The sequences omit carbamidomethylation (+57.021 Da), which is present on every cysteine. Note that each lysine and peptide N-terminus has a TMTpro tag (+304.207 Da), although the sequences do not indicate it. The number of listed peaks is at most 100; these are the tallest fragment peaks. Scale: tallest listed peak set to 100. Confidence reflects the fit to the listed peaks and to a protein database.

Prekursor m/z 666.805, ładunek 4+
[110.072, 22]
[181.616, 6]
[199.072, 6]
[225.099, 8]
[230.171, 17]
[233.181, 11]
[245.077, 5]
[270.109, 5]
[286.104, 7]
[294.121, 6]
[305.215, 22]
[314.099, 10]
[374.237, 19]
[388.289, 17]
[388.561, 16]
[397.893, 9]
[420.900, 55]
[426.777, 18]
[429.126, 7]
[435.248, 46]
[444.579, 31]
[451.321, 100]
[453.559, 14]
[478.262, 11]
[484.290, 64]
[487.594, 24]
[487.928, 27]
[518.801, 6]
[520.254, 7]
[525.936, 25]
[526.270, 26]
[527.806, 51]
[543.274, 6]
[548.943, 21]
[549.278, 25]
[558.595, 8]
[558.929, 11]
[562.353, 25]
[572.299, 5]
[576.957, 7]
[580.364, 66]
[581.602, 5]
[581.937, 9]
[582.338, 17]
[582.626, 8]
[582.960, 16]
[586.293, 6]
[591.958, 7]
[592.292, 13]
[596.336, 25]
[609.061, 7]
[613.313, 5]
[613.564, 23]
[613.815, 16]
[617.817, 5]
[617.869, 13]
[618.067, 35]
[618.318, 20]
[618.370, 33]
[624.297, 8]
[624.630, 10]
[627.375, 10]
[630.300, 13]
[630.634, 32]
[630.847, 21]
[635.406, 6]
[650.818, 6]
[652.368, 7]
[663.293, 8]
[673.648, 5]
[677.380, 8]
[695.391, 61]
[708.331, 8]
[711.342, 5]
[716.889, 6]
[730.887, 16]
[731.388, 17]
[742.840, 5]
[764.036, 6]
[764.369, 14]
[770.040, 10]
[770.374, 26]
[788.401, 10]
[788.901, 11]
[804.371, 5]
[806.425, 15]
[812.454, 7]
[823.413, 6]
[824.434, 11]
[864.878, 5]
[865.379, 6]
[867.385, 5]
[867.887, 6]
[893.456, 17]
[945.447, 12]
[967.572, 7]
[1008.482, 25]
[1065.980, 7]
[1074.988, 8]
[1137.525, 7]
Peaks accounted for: y_1 +K at 451.321, y_2 +E at 580.364, y_3 +D at 695.391, y_4 +E at 824.434, b_2++ +KD at 426.777, b_3 +D at 967.572, b_3++ at 484.290, b_4++ +S at 527.806, b_5++ +H at 596.336, b_5+++ at 397.893, b_6+++ +S[Phospho] at 453.559, b_8+++ +AE at 520.254, b_9+++ +D at 558.595, y_2-H2O at 562.353, y_3-H2O at 677.380, y_4-H2O at 806.425, y_5-H3PO4 at 893.456, y_6-H3PO4 at 1008.482, y_7-H3PO4 at 1137.525, b_4-H2O++ at 518.801, b_6-H3PO4++ at 630.847, b_8-H3PO4++ at 730.887, b_9-H3PO4++ at 788.401, H immonium at 110.072, intact tag at 305.215, b_9+++ isotope at 558.929, b_8-H3PO4++ isotope at 731.388, b_9-H3PO4++ isotope at 788.901
Proposed sequence: KDDSHS[Phospho]AEDS[Phospho]EDEK
Chance of being right: 98%
Alternative assignments: none close
Elemental formula: C85[13C]21H171N21[15N]6O47P2
Calculated monoisotopic mass: 2663.1823 Da
Share of listed intensity explained: 42%
Backbone bonds with an ion: 11 of 13
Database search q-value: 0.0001
Protein: Nuclear ubiquitous casein and cyclin-dependent kinase substrate 1 (Nucks1, Q80XU3)
Position in protein: 70-83
Species: Mus musculus
Stretches of unproven order: K1-D2, A7-E8

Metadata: The specimen is from Mus musculus. Proteins were subjected to digestion with trypsin. MS2 fragmentation method: HCD.